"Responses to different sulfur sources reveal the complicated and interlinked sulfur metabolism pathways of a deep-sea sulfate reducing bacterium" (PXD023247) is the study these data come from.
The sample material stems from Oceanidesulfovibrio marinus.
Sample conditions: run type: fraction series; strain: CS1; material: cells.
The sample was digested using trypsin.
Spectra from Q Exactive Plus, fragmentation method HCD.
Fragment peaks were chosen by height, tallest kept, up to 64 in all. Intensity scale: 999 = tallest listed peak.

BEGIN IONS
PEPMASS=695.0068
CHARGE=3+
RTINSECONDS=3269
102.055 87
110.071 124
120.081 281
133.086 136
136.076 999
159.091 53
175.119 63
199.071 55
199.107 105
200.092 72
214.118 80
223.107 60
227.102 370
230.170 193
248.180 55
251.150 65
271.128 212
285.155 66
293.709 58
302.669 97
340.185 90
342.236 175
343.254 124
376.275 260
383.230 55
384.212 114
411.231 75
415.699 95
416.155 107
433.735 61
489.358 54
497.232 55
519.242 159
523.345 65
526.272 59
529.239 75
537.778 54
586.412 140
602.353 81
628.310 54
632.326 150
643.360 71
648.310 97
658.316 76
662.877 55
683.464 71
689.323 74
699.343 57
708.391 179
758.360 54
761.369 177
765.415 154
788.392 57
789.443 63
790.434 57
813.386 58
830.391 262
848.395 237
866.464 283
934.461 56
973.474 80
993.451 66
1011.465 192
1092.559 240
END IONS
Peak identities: y4 411.23, y6 +YD 689.32, y7 +V 788.39, y9 +NA 973.47, b2 +(+229.16)-EC(+57.02) 519.24, b3 +I 632.33, b4 +E 761.37, b5 +S 848.40, b6 +Y 1011.47, b5-H2O 830.39, b6-H2O 993.45, int VNA 285.16, int YDH 416.16, int YDHL 529.24, E immonium 102.06, H immonium 110.07, Y immonium 136.08, whole tag 230.17
Top candidate: (+229.16)-EC(+57.02)IESYVNAVYDHLAA
Est. probability: 0.99
Close rivals: none in contention
Modifications: a TMT 6/10/11-plex tag on the N-terminus and carbamidomethylation on C2
Matched intensity: 40%
Cleavages seen: 9 of 15
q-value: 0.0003
Neutral mass: 2081.999 Da
Order taken from the database: E1-C2, N8-A9, Y11-D12, H13-A16